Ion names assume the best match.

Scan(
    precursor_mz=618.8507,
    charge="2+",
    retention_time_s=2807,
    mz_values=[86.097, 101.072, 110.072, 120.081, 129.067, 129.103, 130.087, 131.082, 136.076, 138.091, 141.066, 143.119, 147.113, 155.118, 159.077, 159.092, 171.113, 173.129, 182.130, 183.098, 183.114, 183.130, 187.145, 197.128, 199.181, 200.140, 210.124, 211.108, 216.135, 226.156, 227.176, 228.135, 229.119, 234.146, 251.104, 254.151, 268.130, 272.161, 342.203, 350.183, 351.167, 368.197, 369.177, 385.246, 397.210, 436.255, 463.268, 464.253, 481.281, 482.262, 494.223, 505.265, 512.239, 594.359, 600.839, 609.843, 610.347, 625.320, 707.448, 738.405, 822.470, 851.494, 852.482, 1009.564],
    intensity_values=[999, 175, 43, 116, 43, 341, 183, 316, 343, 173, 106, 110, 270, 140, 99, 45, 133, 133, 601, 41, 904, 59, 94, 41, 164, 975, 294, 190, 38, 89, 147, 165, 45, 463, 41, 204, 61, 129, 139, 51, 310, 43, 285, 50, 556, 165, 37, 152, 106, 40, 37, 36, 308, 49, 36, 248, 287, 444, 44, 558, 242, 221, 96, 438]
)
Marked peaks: y1 +K 147.113, y2 +S 234.146, y3 +Y 397.210, y4 +D 512.239, y5 +L 625.320, y6 +L 738.405, y7 +I 851.494, y9 +GT 1009.564, b2 +QV 228.135, y1-H2O 129.103, y1-NH3 130.087, y2-H2O 216.135, y4-H2O 494.223, b2-H2O 210.124, b2-NH3 211.108, b3-NH3 268.130, b4-H2O 368.197, b4-NH3 369.177, b5-H2O 481.281, b5-NH3 482.262, b6-H2O 594.359, b7-H2O 707.448, b8-H2O 822.470, a1 101.072, a2 200.140, precursor-H2O²⁺ 609.843, int. GT-CO 131.082, int. GT-H2O 141.066, int. GT 159.077, int. IL-CO 199.181, int. IL 227.176, int. LD 229.119, int. YS 251.104, int. GTI-H2O 254.151, int. GTI 272.161, int. LLD 342.203, int. GTIL 385.246, int. LLDY 505.265, imm(L/I) 86.097, imm(Y) 136.076, precursor-H2O²⁺ M+1 610.347
Candidates:
1. QVGTILLDYSK [secure, 99%]
Mods: none | Elemental formula: C56H93N13O18 | Calculated monoisotopic mass: 1235.6762 Da | Mass error: +8.6 ppm | Intensity explained: 73% | Backbone bonds with an ion: 8 of 10 | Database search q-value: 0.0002 | Order not shown by the fragments: Q1-V2, G3-T4

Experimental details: In terms of species, the sample is from Dictyostelium discoideum. The study identifies the PripA-TbcrA complex acting as a Rab GAP cascade during macropinosome maturation in Dictyostelium. Proteins bound to PripA-GFP were pulled down with anti-GFP beads, separated by SDS-PAGE, and each lane was cut into three slices for LC-MS/MS. Cleaved with trypsin. Fragmentation was carried out by HCD, with Q Exactive as the instrument.